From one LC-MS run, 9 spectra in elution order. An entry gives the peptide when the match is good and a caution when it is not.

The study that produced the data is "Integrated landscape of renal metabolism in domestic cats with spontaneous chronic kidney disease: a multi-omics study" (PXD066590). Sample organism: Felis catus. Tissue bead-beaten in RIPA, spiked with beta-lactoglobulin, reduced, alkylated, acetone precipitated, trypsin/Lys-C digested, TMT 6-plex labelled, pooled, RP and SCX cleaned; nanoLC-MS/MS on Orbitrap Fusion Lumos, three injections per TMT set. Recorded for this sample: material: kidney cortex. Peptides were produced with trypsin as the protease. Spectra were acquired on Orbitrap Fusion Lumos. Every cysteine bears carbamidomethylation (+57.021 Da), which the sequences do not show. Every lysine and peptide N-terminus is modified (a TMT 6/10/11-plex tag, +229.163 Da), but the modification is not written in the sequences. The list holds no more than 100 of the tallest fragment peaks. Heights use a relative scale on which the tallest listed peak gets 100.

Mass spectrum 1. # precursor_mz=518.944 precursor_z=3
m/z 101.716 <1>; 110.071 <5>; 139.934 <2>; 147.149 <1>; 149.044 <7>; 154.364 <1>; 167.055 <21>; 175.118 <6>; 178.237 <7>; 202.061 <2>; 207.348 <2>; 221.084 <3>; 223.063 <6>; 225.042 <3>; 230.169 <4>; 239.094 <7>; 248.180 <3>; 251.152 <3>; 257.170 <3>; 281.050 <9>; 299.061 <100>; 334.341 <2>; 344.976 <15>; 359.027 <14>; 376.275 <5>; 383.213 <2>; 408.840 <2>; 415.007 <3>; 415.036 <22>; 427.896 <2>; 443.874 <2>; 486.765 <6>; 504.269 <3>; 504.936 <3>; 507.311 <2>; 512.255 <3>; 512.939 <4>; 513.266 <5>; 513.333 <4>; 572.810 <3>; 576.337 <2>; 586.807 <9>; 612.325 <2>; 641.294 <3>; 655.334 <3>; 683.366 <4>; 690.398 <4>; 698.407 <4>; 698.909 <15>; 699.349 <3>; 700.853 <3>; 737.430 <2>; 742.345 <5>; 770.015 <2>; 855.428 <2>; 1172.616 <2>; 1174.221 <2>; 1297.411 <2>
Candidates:
#1 RDQALTEEHAR: high
Modified residues: only the fixed ones
Observed mass: 1553.810 Da
Fragment matches: 110.071 imm(H), 175.118 y1, 230.169 cleaved tag, 251.152 b2 2+, 383.213 y3, 512.255 y4, 512.939 prec-H2O 3+, 513.266 prec-NH3 3+, 586.807 b8 2+, 612.325 b3-NH3, 641.294 y5, 655.334 b9 2+, 683.366 b4-NH3, 742.345 y6, 855.428 y7, 1172.616 b8

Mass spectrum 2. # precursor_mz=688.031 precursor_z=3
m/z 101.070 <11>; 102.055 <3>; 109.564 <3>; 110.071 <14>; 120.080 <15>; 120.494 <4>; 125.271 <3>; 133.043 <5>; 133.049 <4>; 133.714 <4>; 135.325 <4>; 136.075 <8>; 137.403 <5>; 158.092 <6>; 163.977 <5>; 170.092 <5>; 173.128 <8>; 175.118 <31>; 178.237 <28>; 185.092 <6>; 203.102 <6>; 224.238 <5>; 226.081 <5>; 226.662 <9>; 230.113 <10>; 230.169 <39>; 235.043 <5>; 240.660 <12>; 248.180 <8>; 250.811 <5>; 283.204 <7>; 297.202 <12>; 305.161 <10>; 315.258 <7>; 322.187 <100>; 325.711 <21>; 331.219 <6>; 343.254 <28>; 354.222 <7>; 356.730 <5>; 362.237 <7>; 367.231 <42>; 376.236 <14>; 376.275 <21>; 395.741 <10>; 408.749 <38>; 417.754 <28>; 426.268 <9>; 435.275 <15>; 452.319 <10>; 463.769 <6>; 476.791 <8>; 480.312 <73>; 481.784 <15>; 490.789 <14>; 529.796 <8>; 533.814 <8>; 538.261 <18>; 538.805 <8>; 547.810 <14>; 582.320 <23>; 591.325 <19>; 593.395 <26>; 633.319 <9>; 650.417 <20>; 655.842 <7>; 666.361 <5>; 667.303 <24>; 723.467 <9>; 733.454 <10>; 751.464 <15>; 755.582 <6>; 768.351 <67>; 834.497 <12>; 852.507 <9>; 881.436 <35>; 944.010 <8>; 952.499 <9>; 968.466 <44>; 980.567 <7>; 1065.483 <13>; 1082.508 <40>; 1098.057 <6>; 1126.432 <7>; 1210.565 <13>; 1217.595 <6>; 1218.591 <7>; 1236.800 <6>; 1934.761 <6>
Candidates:
#1 LHLGTTQNSLTETDFR: high
Modified residues: only the fixed ones
Observed mass: 2061.071 Da
Fragment matches: 101.070 imm(Q), 102.055 imm(E), 110.071 imm(H), 120.080 imm(F), 158.092 y1-NH3, 175.118 y1, 185.092 internal TT-H2O, 203.102 internal TT, 230.113 internal TQ, 230.169 cleaved tag, 240.660 b2 2+, 297.202 b3 2+, 305.161 y2-NH3, 315.258 a1, 322.187 y2, 325.711 b4 2+, 343.254 b1, 367.231 b5-H2O 2+, 376.236 b5 2+, 417.754 b6-H2O 2+, 452.319 a2, 480.312 b2, 481.784 b7-H2O 2+, 490.789 b7 2+, 538.261 y4, 538.805 b8-H2O 2+, 547.810 b8 2+, 582.320 b9-H2O 2+, 591.325 b9 2+, 593.395 b3, 650.417 b4, 667.303 y5, 723.467 a5, 733.454 b5-H2O, 751.464 b5, 768.351 y6, 834.497 b6-H2O, 852.507 b6, 881.436 y7, 968.466 y8, 980.567 b7, 1065.483 y9-NH3, 1082.508 y9, 1210.565 y10

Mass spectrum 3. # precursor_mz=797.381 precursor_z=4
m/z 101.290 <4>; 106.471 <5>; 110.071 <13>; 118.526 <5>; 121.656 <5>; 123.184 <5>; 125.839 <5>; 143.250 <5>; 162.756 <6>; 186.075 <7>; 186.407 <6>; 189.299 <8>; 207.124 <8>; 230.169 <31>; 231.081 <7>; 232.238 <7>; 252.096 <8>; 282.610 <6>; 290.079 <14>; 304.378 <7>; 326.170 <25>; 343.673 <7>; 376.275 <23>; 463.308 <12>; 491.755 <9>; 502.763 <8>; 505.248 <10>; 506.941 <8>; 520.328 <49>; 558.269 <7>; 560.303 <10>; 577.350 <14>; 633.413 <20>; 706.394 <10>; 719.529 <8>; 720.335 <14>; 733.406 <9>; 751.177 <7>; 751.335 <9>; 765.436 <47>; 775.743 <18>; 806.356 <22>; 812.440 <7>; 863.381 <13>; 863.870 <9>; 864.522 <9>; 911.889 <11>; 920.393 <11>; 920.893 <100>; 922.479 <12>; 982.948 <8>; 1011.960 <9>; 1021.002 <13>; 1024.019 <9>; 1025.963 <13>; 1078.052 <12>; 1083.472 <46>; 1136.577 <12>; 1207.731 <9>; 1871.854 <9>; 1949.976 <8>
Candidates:
#1 KDNSTDCCGDNDPIDVCEIGSK: high
Modified residues: only the fixed ones
Observed mass: 3185.495 Da
Fragment matches: 230.169 cleaved tag, 290.079 internal CE, 326.170 internal DPI, 376.275 y1, 463.308 y2, 502.763 y7-NH3 2+, 520.328 y3, 560.303 b6 2+, 633.413 y4, 720.335 b8 2+, 806.356 b10 2+, 863.381 b11 2+, 911.889 b12-H2O 2+, 920.893 b12 2+, 922.479 y6, 1025.963 b14 2+, 1083.472 b15 2+, 1136.577 y8

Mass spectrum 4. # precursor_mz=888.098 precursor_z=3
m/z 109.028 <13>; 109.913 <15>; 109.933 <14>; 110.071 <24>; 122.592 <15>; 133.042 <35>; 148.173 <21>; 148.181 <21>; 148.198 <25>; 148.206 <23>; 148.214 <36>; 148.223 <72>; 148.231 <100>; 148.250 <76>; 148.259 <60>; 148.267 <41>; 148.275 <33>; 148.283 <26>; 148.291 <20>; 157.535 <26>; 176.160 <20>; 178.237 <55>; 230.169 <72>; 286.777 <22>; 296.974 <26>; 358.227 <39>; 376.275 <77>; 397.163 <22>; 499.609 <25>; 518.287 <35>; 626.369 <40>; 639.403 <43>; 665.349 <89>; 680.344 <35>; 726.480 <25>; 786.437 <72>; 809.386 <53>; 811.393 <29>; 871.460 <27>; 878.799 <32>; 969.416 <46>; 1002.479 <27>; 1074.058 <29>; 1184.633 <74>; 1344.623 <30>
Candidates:
#1 QPAIM(ox)PGQSYGLEDGSCSYK: medium
Observed mass: 2661.272 Da
Fragment matches: 133.042 imm(C(cam)), 230.169 cleaved tag, 358.227 b1, 376.275 y1, 626.369 y3, 639.403 b4, 786.437 b5, 1344.623 y10
Probable second peptide in the scan: EASYECLCPGGFSGLHCEK, 3+, precursor 887.08. Ions: 665.349 y3, 680.344 b4, 809.386 b5, 969.416 b6

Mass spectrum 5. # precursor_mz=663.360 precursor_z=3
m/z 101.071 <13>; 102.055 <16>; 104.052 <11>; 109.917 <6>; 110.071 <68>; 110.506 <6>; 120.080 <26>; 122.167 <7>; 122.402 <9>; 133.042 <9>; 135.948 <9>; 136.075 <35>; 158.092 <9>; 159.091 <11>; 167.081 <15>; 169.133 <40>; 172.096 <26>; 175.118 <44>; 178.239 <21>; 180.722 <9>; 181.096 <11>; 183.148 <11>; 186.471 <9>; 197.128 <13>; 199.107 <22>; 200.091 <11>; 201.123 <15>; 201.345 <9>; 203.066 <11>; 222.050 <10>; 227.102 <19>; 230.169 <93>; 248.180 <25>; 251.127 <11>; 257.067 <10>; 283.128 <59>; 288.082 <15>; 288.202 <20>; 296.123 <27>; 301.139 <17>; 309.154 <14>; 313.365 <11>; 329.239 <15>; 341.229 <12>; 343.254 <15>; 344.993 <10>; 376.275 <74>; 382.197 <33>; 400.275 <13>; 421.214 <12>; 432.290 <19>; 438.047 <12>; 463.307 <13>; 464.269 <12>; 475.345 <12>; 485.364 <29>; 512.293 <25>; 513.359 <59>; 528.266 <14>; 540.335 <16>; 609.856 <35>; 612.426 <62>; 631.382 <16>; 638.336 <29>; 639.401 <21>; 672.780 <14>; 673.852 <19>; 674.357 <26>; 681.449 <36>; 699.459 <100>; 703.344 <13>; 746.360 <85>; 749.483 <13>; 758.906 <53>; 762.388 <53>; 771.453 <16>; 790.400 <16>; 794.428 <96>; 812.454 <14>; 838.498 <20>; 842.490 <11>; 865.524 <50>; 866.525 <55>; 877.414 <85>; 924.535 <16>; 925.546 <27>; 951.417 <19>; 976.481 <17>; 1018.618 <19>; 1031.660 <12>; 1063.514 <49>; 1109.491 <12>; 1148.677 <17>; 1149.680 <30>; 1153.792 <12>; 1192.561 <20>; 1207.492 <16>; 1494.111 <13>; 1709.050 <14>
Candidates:
#1 LGLVSPESVDSYSHLR: high
Modified residues: only the fixed ones
Observed mass: 1987.058 Da
Fragment matches: 102.055 imm(E), 110.071 imm(H), 136.075 imm(Y), 158.092 y1-NH3, 175.118 y1, 230.169 cleaved tag, 288.202 y2, 343.254 b1, 400.275 b2, 485.364 a3, 512.293 y4, 513.359 b3, 612.426 b4, 681.449 b5-H2O, 699.459 b5, 762.388 y6, 877.414 y7, 925.546 b7, 976.481 y8, 1063.514 y9, 1192.561 y10

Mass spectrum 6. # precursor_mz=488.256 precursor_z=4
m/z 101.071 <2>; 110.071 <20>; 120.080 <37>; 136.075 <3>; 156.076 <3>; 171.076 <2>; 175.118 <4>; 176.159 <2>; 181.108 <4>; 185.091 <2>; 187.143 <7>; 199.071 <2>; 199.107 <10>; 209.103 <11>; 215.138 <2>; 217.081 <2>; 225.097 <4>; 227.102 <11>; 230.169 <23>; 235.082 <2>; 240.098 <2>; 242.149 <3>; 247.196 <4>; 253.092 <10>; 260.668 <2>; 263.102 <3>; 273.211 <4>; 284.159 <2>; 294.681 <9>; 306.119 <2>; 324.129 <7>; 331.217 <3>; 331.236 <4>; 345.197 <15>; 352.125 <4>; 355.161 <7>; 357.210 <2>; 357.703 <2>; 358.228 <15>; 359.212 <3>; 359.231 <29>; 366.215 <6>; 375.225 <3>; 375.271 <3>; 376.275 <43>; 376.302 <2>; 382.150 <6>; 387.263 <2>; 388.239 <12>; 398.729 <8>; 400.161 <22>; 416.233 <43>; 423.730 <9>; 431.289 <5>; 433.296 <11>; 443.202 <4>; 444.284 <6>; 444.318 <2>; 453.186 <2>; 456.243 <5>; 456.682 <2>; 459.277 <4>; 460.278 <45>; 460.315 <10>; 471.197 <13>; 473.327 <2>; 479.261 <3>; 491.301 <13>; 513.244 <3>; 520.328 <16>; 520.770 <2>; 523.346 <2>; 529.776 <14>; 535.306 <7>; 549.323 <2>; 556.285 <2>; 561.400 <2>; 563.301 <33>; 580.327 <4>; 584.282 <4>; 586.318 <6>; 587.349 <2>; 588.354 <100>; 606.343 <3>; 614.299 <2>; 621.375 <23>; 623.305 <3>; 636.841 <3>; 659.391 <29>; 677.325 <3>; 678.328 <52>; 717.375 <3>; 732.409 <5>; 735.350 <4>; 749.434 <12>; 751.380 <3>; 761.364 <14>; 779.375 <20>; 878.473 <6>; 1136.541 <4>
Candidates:
#1 DAFDTLFDHAPDK: high
Modified residues: only the fixed ones
Observed mass: 1948.995 Da
Fragment matches: 110.071 imm(H), 120.080 imm(F), 181.108 internal HA-CO, 187.143 internal TL-CO, 199.071 internal DT-H2O, 209.103 internal HA, 215.138 internal TL, 217.081 internal DT, 225.097 internal DH-CO, 230.169 cleaved tag, 253.092 internal DH, 263.102 internal FD, 294.681 y3 2+, 324.129 internal DHA, 345.197 b1, 376.275 y1, 388.239 a2, 398.729 y5 2+, 400.161 internal FDH, 416.233 b2, 456.243 y6 2+, 471.197 internal FDHA, 491.301 y2, 513.244 internal LFDH, 520.770 y7-H2O 2+, 529.776 y7 2+, 535.306 a3, 563.301 b3, 586.318 y8 2+, 588.354 y3, 636.841 y9 2+, 659.391 y4, 678.328 b4, 751.380 a5, 761.364 b5-H2O, 779.375 b5, 1136.541 b8-H2O

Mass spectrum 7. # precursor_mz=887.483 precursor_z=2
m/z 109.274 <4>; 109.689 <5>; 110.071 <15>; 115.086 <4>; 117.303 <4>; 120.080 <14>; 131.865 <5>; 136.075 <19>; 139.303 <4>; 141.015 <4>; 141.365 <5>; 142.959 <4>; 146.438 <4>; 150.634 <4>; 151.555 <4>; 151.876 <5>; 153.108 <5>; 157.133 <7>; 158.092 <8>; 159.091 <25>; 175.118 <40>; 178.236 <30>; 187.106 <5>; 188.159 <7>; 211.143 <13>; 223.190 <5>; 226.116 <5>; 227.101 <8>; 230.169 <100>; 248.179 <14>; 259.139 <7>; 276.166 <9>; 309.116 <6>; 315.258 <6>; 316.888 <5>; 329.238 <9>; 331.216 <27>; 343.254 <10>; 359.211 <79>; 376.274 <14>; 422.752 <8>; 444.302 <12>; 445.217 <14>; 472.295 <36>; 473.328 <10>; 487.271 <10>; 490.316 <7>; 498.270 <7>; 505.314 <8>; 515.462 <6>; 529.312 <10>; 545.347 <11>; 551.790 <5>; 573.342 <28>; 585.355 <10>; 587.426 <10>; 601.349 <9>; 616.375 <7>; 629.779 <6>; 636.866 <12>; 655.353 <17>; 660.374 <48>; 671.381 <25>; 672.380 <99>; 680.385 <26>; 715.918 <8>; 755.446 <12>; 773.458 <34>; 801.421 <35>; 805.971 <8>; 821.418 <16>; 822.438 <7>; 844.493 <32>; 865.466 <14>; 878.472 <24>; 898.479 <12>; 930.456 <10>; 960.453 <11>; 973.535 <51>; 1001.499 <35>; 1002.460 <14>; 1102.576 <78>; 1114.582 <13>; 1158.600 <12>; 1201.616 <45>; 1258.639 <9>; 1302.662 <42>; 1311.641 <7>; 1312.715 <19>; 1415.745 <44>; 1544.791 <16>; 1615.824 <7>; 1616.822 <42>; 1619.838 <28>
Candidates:
#1 ELTSIAEEPLWTR: high
Modified residues: only the fixed ones
Observed mass: 1772.951 Da
Fragment matches: 158.092 y1-NH3, 159.091 imm(W), 175.118 y1, 211.143 internal PL, 227.101 internal EP, 230.169 cleaved tag, 259.139 y2-NH3, 276.166 y2, 331.216 a1, 359.211 b1, 444.302 a2, 445.217 y3-NH3, 472.295 b2, 498.270 internal PLWT, 545.347 a3, 573.342 b3, 655.353 y5-NH3, 660.374 b4, 672.380 y5, 755.446 b5-H2O, 773.458 b5, 801.421 y6, 844.493 b6, 878.472 prec-H2O 2+, 930.456 y7, 973.535 b7, 1001.499 y8, 1102.576 b8, 1114.582 y9, 1201.616 y10, 1302.662 y11, 1312.715 b10, 1415.745 y12

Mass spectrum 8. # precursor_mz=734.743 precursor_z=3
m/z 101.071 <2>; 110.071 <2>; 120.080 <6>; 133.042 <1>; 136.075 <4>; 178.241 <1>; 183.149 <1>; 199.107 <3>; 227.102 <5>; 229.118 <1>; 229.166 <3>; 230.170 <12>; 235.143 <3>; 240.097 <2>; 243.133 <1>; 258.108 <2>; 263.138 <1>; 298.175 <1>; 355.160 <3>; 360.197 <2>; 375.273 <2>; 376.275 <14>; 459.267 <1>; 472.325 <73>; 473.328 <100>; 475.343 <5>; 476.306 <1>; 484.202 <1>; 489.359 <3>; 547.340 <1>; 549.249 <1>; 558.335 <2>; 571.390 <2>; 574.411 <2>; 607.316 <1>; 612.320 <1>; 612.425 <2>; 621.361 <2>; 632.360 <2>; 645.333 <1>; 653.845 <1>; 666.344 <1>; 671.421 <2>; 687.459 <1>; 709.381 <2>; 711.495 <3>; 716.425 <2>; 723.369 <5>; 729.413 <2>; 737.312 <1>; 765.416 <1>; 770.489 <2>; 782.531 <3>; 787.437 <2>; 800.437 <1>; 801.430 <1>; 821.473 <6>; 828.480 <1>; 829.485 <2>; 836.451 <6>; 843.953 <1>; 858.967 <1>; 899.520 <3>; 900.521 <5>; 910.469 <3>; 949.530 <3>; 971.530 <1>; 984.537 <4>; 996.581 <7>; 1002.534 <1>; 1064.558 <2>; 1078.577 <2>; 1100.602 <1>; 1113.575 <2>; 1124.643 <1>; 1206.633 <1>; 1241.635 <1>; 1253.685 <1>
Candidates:
#1 FVSCLLEQPEVLVVGAGR: fairly high
Modified residues: only the fixed ones
Observed mass: 2201.207 Da
Fragment matches: 101.071 imm(Q), 120.080 imm(F), 133.042 imm(C(cam)), 230.170 cleaved tag, 360.197 y4, 459.267 y5, 476.306 b2, 558.335 y6, 671.421 y7, 723.369 b4, 770.489 y8, 836.451 b5, 899.520 y9, 949.530 b6, 996.581 y10, 1078.577 b7, 1124.643 y11, 1206.633 b8, 1253.685 y12

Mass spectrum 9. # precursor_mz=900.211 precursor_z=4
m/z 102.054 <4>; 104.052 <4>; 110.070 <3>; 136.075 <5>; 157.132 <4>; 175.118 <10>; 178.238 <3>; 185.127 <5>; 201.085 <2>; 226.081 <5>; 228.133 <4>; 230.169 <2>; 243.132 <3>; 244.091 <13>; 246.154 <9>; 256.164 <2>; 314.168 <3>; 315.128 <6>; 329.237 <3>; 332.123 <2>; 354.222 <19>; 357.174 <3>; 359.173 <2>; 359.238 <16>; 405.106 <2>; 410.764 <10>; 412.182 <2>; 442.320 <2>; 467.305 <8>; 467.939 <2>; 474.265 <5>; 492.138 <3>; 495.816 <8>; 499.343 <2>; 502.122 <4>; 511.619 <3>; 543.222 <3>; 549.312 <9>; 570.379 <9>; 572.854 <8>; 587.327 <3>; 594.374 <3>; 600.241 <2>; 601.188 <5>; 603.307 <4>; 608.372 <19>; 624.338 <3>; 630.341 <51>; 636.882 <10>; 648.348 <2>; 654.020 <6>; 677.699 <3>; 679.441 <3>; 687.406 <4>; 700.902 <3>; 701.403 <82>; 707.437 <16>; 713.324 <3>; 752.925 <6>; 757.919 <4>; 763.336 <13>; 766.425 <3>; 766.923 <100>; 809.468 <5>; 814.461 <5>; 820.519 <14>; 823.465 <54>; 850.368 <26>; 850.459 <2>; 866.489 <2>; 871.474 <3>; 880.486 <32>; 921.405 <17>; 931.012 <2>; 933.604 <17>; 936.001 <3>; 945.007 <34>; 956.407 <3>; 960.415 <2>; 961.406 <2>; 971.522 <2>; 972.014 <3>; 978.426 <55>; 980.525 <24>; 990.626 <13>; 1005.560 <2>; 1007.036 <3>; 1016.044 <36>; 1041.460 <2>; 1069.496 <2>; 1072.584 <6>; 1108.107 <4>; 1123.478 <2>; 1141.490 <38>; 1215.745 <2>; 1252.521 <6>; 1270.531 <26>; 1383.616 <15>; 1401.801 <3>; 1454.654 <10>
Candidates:
#1 VLGAHILGPGAGEMINEAALALEYGASCEDIAR: high
Modified residues: only the fixed ones
Observed mass: 3596.815 Da
Fragment matches: 102.054 imm(E), 104.052 imm(M), 110.070 imm(H), 136.075 imm(Y), 157.132 internal AL-CO, 175.118 y1, 185.127 internal AL, 201.085 internal EA, 226.081 internal NE-H2O, 228.133 internal IN, 230.169 cleaved tag, 243.132 internal LE, 244.091 internal NE, 246.154 y2, 256.164 internal AAL, 314.168 internal ALE, 315.128 internal NEA, 329.237 b1, 354.222 b5 2+, 357.174 internal INE, 359.173 internal MIN, 359.238 y3, 405.106 internal CED, 410.764 b6 2+, 412.182 internal PGAGE, 442.320 b2, 467.305 b7 2+, 474.265 y4, 492.138 internal SCED, 495.816 b8 2+, 499.343 b3, 543.222 internal PGAGEM, 570.379 b4, 572.854 b10 2+, 603.307 y5, 608.372 b11 2+, 636.882 b12 2+, 679.441 a5, 701.403 b13 2+, 707.437 b5, 757.919 b14-H2O 2+, 763.336 y6, 766.923 b14 2+, 814.461 b15-H2O 2+, 820.519 b6, 823.465 b15 2+, 850.368 y7, 871.474 b16-H2O 2+, 880.486 b16 2+, 921.405 y8, 933.604 b7, 936.001 b17-H2O 2+, 945.007 b17 2+, 960.415 y9-H2O, 961.406 y9-NH3, 971.522 b18-H2O 2+, 972.014 b18-NH3 2+, 978.426 y9, 980.525 b18 2+, 990.626 b8, 1007.036 b19-H2O 2+, 1016.044 b19 2+, 1072.584 b20 2+, 1108.107 b21 2+, 1123.478 y10-H2O, 1141.490 y10, 1215.745 b11, 1252.521 y11-H2O, 1270.531 y11, 1383.616 y12, 1401.801 b13, 1454.654 y13